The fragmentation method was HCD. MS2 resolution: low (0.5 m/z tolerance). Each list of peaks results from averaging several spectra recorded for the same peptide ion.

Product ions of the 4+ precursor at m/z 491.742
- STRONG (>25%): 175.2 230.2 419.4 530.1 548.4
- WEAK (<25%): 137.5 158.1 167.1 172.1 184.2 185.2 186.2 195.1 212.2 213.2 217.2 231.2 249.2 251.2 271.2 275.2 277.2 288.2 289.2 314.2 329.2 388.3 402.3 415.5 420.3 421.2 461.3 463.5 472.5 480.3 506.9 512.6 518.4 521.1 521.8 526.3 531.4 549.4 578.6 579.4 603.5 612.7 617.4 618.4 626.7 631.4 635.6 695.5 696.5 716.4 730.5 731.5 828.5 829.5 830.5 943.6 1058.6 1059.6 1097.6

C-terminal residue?
R = arginine.

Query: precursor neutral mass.
The neutral mass is 1962.939 Da, from (m/z − 1.00728) × 4.

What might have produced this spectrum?
DNVLHHLNDPNFEMIR (high, 99%)

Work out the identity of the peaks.
- y1-NH3, 158.1
- y1, 175.2
- b2-H2O, 212.2
- b2, 230.2
- y2-NH3, 271.2
- y2, 288.2
- b3, 329.2
- y3-NH3, 402.3
- b7++, 415.5
- y3, 419.4
- y3 13C, 420.3
- b8++, 472.5
- b9++, 530.1
- y4-NH3, 531.4
- y4, 548.4
- y4 13C, 549.4
- b10++, 578.6
- y15+++, 617.4
- b11++, 635.6
- y5, 695.5
- y5 13C, 696.5
- b6, 716.4
- b7, 829.5
- b7 13C, 830.5
- b8, 943.6
- b9, 1058.6
- b9 13C, 1059.6

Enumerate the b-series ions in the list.
b2, b3, b6, b7, b8, b9, b10 and b11.

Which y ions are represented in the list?
y1, y2, y3, y4, y5 and y15.

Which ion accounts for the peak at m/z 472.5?
mz=472.5; ion=b8++; description=the first 8 residues (DNVLHHLN), charge 2+